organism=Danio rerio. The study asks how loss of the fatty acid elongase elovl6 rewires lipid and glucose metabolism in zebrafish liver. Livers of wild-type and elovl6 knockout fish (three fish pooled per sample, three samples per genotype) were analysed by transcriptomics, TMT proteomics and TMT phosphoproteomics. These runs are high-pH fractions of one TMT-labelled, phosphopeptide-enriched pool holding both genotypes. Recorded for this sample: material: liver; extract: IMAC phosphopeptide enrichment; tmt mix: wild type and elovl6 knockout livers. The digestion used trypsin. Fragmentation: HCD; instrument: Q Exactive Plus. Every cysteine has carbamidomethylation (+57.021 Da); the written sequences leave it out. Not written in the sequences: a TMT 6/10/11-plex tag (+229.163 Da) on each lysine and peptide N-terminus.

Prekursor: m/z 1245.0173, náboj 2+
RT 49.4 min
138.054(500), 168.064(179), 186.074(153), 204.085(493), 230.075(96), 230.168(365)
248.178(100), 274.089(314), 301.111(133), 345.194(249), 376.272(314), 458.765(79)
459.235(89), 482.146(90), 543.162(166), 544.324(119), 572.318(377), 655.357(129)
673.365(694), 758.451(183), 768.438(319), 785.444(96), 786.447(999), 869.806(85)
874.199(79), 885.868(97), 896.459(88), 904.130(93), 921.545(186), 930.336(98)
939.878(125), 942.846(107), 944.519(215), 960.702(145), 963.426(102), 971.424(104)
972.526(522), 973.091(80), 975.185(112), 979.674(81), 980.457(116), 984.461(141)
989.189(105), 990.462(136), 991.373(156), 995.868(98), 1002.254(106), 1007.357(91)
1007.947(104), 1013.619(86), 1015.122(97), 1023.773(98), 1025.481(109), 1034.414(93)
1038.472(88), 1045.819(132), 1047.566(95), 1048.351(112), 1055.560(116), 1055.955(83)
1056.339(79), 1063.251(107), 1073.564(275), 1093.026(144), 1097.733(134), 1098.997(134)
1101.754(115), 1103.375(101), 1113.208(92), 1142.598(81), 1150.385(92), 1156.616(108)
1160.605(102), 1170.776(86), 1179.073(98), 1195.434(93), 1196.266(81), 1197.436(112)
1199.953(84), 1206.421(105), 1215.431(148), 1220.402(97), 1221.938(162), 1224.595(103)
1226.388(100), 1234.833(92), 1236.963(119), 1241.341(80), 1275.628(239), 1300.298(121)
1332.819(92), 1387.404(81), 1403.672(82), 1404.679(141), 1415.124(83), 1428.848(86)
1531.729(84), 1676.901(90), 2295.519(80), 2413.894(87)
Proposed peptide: DNLTLWTSDQQDS(+79.97)EGGDANN (high, 99%)
Modified residues: phosphorylation on S13; Intensity explained: 34%; Bonds covered: 9 of 19; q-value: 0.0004; Organism: Danio rerio; Precursor neutral mass: 2488.020 Da; Stretches of unproven order: Q10-N20
Annotated peaks:
786.447	b5
673.365	b4
972.526	b6
572.318	b3
230.168	intact tag
768.438	b5-18
1073.564	b7
345.194	b1
1275.628	b9
758.451	a5
301.111	y3-17
655.357	b4-18
544.324	a3
1055.560	b7-18
1160.605	b8
230.075	y2-17
459.235	b2
1142.598	b8-18